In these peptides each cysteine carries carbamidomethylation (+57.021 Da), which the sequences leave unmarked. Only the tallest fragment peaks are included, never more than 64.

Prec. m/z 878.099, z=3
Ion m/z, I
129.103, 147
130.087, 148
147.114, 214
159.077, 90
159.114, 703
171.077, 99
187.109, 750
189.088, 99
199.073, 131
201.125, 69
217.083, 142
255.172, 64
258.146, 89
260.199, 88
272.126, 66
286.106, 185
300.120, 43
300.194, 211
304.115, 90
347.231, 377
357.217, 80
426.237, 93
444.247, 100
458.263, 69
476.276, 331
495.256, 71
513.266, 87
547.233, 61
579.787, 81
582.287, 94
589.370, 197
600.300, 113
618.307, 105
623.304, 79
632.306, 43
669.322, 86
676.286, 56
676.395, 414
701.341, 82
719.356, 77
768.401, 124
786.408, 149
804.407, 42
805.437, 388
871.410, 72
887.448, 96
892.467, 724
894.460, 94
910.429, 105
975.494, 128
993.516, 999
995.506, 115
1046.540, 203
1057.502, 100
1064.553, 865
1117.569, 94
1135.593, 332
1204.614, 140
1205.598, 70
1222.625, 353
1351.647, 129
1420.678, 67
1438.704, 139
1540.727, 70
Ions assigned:
* 147.114 = y1
* 260.199 = y2
* 347.231 = y3
* 476.276 = y4
* 676.395 = y6
* 805.437 = y7
* 892.467 = y8
* 993.516 = y9
* 1064.553 = y10
* 1135.593 = y11
* 1222.625 = y12
* 1438.704 = y14
* 187.109 = b2
* 300.194 = b3
* 357.217 = b4
* 444.247 = b5
* 618.307 = b7
* 804.407 = b9
* 129.103 = y1-H2O
* 130.087 = y1-NH3
* 458.263 = y4-H2O
* 1046.540 = y10-H2O
* 1204.614 = y12-H2O
* 1205.598 = y12-NH3
* 1420.678 = y14-H2O
* 426.237 = b5-H2O
* 513.266 = b6-H2O
* 600.300 = b7-H2O
* 786.408 = b9-H2O
* 887.448 = b10-H2O
* 159.114 = a2
* 159.077 = internal-SA
* 171.077 = internal-TS-H2O
* 189.088 = internal-TS
* 199.073 = internal-SE-H2O
* 201.125 = internal-VT
* 217.083 = internal-SE
* 258.146 = internal-LGS
* 286.106 = internal-SES-H2O
* 304.115 = internal-SES
Sequence: SVLGSSSSVTSTTSESAATSESIESLK
Confidence: 99%
Modifications: none | Theoretical neutral mass: 2631.2610 Da | Bonds covered: 18 of 26 | Neutral mass: 2631.275 Da | Residues whose order the peaks leave open: S1-V2, S8-V9, T10-T13, S14-E15, S22-I23

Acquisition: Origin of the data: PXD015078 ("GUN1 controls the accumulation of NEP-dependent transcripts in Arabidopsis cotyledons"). In terms of species, the sample is from Arabidopsis thaliana. Conditions of this sample: strain: Col-0; genotype: wild type; material: seedlings (cotyledons); treatment: lincomycin; time: 6 days after sowing; extract: soluble protein fraction. The protease used was trypsin. Instrument: Q Exactive.